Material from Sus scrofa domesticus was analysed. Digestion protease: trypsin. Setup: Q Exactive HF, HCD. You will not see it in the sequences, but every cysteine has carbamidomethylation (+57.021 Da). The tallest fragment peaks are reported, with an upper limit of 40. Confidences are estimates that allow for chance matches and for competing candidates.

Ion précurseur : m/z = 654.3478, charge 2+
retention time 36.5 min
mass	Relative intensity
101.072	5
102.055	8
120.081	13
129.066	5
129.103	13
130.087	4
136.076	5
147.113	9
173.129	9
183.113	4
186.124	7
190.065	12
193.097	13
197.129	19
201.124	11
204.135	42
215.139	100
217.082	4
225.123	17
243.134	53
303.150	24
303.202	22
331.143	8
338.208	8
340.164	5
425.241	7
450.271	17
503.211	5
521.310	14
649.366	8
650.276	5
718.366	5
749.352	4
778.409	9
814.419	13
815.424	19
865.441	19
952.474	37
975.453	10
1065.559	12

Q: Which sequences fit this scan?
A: ELLSSEQAFVGK, 99%

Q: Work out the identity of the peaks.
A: 101.072 immonium Q; 102.055 a1; 120.081 immonium F; 129.103 y1-H2O; 130.087 y1-NH3; 147.113 y1; 173.129 LS-CO internal; 183.113 LS-H2O internal; 186.124 y2-H2O; 201.124 LS internal; 204.135 y2; 215.139 a2; 217.082 SE internal; 225.123 b2-H2O; 243.134 b2; 303.202 y3; 338.208 b3-H2O; 425.241 b4-H2O; 450.271 y4; 521.310 y5; 649.366 y6; 778.409 y7; 865.441 y8; 952.474 y9; 1065.559 y10

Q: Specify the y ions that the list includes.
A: y1, y2, y3, y4, y5, y6, y7, y8, y9 and y10.

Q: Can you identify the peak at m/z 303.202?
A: The annotation at m/z 303.202 is y3, which stands for the last 3 residues (VGK), charge 1+.

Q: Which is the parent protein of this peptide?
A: Obscurin (OBSCN, A0A8W4FKS7), residues 6313 to 6324 (other genes whose proteins hold it: 8).

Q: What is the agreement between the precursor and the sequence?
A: We calculate m/z 654.3457, so the error is +3.2 ppm.